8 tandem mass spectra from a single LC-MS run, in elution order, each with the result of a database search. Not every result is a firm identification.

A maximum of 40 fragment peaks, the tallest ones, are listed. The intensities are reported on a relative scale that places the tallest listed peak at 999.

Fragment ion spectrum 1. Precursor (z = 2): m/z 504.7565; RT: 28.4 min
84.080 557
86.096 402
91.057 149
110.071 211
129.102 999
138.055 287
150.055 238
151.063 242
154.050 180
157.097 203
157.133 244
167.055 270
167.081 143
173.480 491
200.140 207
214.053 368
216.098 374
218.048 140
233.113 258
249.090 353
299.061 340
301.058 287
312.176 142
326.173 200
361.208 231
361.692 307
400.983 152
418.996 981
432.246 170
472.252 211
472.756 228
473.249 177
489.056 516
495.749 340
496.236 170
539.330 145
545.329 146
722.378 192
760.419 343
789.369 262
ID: TM[+15.9949]SQIAKDV (99%)
Mods: oxidation on M2
Order not fixed by the main ion series: T1-M2, S3-Q4, D8-V9
Assignments: imm(K-NH3) (84.08) | imm(L/I) (86.10) | b2+ (249.09) | y7+ (760.42) | prec-H2O++ (495.75) | y2+ (233.11) | y3+ (361.21) | prec-CH4SO++ (472.76) | y4+ (432.25) | y5+ (545.33)

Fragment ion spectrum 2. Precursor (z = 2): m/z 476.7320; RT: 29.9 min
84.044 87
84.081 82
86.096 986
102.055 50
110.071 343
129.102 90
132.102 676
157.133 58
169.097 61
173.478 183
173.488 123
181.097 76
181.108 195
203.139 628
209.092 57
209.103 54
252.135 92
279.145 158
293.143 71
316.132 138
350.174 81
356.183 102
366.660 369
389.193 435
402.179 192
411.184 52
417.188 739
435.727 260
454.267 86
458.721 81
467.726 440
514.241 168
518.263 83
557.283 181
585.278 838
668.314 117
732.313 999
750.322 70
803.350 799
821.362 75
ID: EPAHPAM[+15.9949]AL (99%)
Mods: oxidation on M7
Order not fixed by the main ion series: E1-H4, P5-A6
Assignments: b7-H2O+ (732.31) | imm(L/I) (86.10) | b6-H2O+ (585.28) | b8-H2O+ (803.35) | b4-H2O+ (417.19) | y1+ (132.10) | y2+ (203.14) | prec-H2O++ (467.73) | b7-H2O++ (366.66) | imm(H) (110.07) | internal-AH-CO (181.11) | b8-H2O++ (402.18) | b5-H2O+ (514.24) | internal-PAM[+15.9949] (316.13) | imm(E-H2O) (84.04) | y5-CH4SO+ (454.27) | y5+ (518.26) | y3+ (350.17) | b8+ (821.36) | b6-H2O++ (293.14) | b7+ (750.32) | internal-PA (169.10) | b2-H2O+ (209.09) | internal-AH (209.10) | b8++ (411.18) | a1+ (102.06)

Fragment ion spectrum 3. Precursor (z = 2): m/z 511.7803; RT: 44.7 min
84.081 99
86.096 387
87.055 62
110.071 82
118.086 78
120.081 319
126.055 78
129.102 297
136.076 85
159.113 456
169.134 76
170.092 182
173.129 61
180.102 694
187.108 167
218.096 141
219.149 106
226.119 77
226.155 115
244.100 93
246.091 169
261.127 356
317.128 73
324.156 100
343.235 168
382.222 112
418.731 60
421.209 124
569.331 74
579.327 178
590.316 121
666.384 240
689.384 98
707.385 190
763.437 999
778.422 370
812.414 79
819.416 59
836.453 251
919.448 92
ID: SVFVETNKV (99%)
Mods: none
Order not fixed by the main ion series: S1-V2, E5-K8
Assignments: a2+ (159.11) | imm(F) (120.08) | y7+ (836.45) | b2+ (187.11) | y5+ (590.32) | imm(K-NH3) (84.08) | y6+ (689.38) | y1+ (118.09) | imm(N) (87.06) | y7++ (418.73)
Looks chimeric with: NMAQGFRTV (2+), giving b2+ (246.09) | b3+ (317.13) | y5+ (579.33) | y6+ (707.39) | y7+ (778.42)

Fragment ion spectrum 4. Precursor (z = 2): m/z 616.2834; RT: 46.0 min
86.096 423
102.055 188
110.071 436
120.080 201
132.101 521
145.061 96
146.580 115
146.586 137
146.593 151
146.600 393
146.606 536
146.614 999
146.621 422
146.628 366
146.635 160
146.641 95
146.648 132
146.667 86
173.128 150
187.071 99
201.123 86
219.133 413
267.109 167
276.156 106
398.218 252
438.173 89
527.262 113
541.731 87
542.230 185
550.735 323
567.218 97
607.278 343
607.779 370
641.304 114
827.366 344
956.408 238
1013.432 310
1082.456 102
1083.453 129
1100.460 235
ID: FLHENGEEGSL (99%)
Mods: none
Order not fixed by the main ion series: F1-H3, G6-E7
Assignments: y1+ (132.10) | imm(H) (110.07) | imm(L/I) (86.10) | y2+ (219.13) | prec-H2O++ 13C (607.78) | b7+ (827.37) | prec-H2O++ (607.28) | b10++ (550.74) | b9+ (1013.43) | b3+ (398.22) | b8+ (956.41) | b10+ (1100.46) | imm(F) (120.08) | imm(E) (102.06) | internal-HE (267.11) | b10-H2O+ 13C (1083.45) | b5+ (641.30) | b4+ (527.26) | y3+ (276.16) | b10-H2O+ (1082.46) | internal-GE (187.07) | internal-GS (145.06) | internal-HENG (438.17) | b10-H2O++ (541.73) | y2-H2O+ (201.12)

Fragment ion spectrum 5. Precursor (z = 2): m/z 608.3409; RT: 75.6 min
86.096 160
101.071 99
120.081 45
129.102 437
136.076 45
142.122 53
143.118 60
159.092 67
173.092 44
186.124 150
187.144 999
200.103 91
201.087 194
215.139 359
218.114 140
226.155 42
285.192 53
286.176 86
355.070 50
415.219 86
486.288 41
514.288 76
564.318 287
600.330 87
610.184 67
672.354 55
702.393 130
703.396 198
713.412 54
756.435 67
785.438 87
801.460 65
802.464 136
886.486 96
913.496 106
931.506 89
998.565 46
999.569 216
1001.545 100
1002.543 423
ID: TIAEVGKWLQA (99%)
Mods: none
Order not fixed by the main ion series: T1-I2, G6-L9, Q10-A11
Assignments: a2+ (187.14) | b2+ (215.14) | y2-NH3+ (201.09) | imm(L/I) (86.10) | internal-GK (186.12) | y2+ (218.11) | y6+ (702.39) | y9+ (1001.55) | imm(Q) (101.07) | y2-H2O+ (200.10) | b4+ (415.22) | b3+ (286.18) | b5+ (514.29) | imm(W) (159.09) | y7+ (801.46) | internal-VGK (285.19) | b9+ (998.57) | a5+ (486.29)

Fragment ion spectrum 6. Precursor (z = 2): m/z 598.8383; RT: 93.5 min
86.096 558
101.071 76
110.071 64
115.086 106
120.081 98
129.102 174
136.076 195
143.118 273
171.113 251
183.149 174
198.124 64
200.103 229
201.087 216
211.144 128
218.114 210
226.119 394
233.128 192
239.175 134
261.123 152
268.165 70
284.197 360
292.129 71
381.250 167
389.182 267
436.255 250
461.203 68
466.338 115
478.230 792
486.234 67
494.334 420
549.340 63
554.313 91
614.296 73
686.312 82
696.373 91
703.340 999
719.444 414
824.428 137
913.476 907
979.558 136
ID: GLLPLPQPYQA (99%)
Mods: none
Order not fixed by the main ion series: G1-L2, P6-Q7, P8-Y9, Q10-A11
Assignments: y6+ (703.34) | y8+ (913.48) | y4+ (478.23) | imm(L/I) (86.10) | b5+ (494.33) | b7+ (719.44) | internal-PQ (226.12) | b3+ (284.20) | a2+ (143.12) | internal-QPY (389.18) | b2+ (171.11) | internal-PLPQ (436.26) | y2-H2O+ (200.10) | y2-NH3+ (201.09) | y2+ (218.11) | imm(Y) (136.08) | internal-PY-CO (233.13) | internal-LP-CO (183.15) | b4+ (381.25) | internal-PY (261.12) | b9+ (979.56) | internal-LP (211.14) | a5+ (466.34) | internal-PLPQPY (696.37) | y6-NH3+ (686.31) | imm(Q) (101.07) | internal-PQPYQ (614.30) | internal-YQ (292.13) | y4-NH3+ (461.20) | internal-PQPY (486.23) | internal-PQ-CO (198.12)

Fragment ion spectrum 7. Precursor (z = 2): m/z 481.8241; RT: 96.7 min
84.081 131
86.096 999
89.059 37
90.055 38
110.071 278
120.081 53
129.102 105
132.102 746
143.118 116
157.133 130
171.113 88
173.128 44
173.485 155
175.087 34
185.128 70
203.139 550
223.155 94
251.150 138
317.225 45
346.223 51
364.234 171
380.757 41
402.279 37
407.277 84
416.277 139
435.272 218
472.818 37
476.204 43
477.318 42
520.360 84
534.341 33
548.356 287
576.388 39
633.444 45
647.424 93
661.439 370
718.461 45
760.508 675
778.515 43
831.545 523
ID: AILHLLVAL (70%); else LHLILAVAL (25%)
Assignments (top candidate): imm(L/I) (86.10) | y1+ (132.10) | b7+ (760.51) | y2+ (203.14) | b8+ (831.55) | b6+ (661.44) | b5+ (548.36) | imm(H) (110.07) | b4+ (435.27) | internal-ILH (364.23) | b8++ (416.28) | internal-LH (251.15) | a2+ (157.13) | internal-VA-CO (143.12) | internal-LH-CO (223.16) | internal-VA (171.11) | a4+ (407.28) | a5+ (520.36) | b2+ (185.13) | a6+ (633.44) | y7+ (778.52) | internal-ILHL (477.32) | b7++ (380.76) | prec-H2O++ (472.82)

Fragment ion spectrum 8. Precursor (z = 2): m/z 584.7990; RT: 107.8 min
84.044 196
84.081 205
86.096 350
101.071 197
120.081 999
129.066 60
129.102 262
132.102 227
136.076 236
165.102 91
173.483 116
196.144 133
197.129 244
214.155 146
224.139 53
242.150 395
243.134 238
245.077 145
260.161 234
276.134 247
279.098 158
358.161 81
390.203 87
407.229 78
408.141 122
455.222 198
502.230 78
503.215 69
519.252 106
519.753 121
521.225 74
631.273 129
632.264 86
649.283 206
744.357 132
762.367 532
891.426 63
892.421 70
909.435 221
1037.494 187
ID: QIYDELFQI (99%)
Mods: none
Order not fixed by the main ion series: Q1-I2, Y3-E5
Assignments: imm(F) (120.08) | b6+ (762.37) | b2+ (242.15) | imm(L/I) (86.10) | internal-FQ (276.13) | y2-NH3+ (243.13) | imm(Y) (136.08) | y2+ (260.16) | y1+ (132.10) | b7+ (909.44) | b5+ (649.28) | a1+ (101.07) | imm(E-H2O) (84.04) | b8+ (1037.49) | internal-YD (279.10) | a2+ (214.16) | internal-DE (245.08) | b6-H2O+ (744.36) | b5-H2O+ (631.27) | internal-YDE (408.14) | y3-NH3+ (390.20) | internal-DEL (358.16) | b4-H2O+ (502.23) | y3+ (407.23) | internal-IYDE (521.23) | b4-NH3+ (503.22) | b7-H2O+ (891.43) | b2-H2O+ (224.14)

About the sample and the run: Sample from Homo sapiens. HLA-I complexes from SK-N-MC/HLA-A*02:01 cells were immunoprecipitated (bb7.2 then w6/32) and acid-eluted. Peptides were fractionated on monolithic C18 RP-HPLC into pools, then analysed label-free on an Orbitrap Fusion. Recorded for this sample: run type: fraction series; strain: SK-N-MC expressing HLA-A*02:01; material: cells; health: Ewing sarcoma; treatment: interferon gamma; dose: 100 IU/mL; time: 24 h; extract: HLA class I peptides (bb7.2 immunoprecipitation); fraction: 6. Keep in mind that nobody digested this sample with a protease before measuring it. Spectra from Orbitrap Fusion, fragmentation method HCD.